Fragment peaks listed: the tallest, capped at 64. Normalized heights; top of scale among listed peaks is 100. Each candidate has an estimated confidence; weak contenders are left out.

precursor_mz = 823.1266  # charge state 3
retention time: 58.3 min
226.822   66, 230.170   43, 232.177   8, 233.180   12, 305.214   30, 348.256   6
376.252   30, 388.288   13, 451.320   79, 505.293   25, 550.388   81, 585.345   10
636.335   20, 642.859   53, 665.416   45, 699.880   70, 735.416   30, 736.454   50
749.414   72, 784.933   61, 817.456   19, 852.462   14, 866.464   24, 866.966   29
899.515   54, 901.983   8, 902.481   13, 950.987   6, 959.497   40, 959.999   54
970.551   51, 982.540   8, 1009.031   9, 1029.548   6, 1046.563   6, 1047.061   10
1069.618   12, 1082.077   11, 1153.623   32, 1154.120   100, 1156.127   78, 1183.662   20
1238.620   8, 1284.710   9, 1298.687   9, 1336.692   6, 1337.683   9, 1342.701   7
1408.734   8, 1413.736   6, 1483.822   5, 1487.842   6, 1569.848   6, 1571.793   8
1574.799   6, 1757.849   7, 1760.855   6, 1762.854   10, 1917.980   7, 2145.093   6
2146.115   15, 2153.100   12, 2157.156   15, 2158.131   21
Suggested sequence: [+304.2071]-AEMTK[+304.2071]DNVAYADVK[+304.2071] (confident, 99%)
Calculated mass: 2466.3610 Da; Explained intensity: 63%; Bonds covered: 12 of 13; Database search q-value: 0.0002; From protein: Protein translocase subunit SecD (secD, Q6MKZ2); Location: 76-89; Organism: Bdellovibrio bacteriovorus; Measured neutral mass: 2466.358 Da; Order taken from the database: T4-K5
Identified fragments:
226.822   66 = unknown, 230.170   43 = unknown, 232.177   8 = unknown, 233.180   12 = unknown, 305.214   30 = cleaved tag, 348.256   6 = a1
376.252   30 = b1, 388.288   13 = unknown, 451.320   79 = y1, 505.293   25 = b2, 550.388   81 = y2, 585.345   10 = b5++
636.335   20 = b3, 642.859   53 = b6++, 665.416   45 = y3, 699.880   70 = b7++, 735.416   30 = unknown, 736.454   50 = y4
749.414   72 = b8++, 784.933   61 = b9++, 817.456   19 = precursor-NH3+++, 852.462   14 = unknown, 866.464   24 = b10++, 866.966   29 = b10++ iso1
899.515   54 = y5, 901.983   8 = b11++, 902.481   13 = b11++ iso1, 950.987   6 = b12-NH3++, 959.497   40 = b12++, 959.999   54 = b12++ iso1
970.551   51 = y6, 982.540   8 = unknown, 1009.031   9 = b13++, 1029.548   6 = unknown, 1046.563   6 = y13++, 1047.061   10 = y13++ iso1
1069.618   12 = y7, 1082.077   11 = unknown, 1153.623   32 = unknown, 1154.120   100 = unknown, 1156.127   78 = unknown, 1183.662   20 = y8
1238.620   8 = unknown, 1284.710   9 = b6, 1298.687   9 = y9, 1336.692   6 = unknown, 1337.683   9 = unknown, 1342.701   7 = unknown
1408.734   8 = unknown, 1413.736   6 = unknown, 1483.822   5 = unknown, 1487.842   6 = unknown, 1569.848   6 = unknown, 1571.793   8 = unknown
1574.799   6 = unknown, 1757.849   7 = unknown, 1760.855   6 = unknown, 1762.854   10 = unknown, 1917.980   7 = b12, 2145.093   6 = unknown
2146.115   15 = unknown, 2153.100   12 = unknown, 2157.156   15 = unknown, 2158.131   21 = unknown

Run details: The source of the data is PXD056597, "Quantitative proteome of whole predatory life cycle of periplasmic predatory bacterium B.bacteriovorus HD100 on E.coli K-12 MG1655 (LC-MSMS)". The sample was obtained from Bdellovibrio bacteriovorus HD100. The sample: strain: HD100 and K-12 MG1655; material: cell pellet; genotype: wild type; medium: Ca/HEPES buffer. Digestion was done with trypsin. What were the spectra measured on? Orbitrap Fusion Lumos.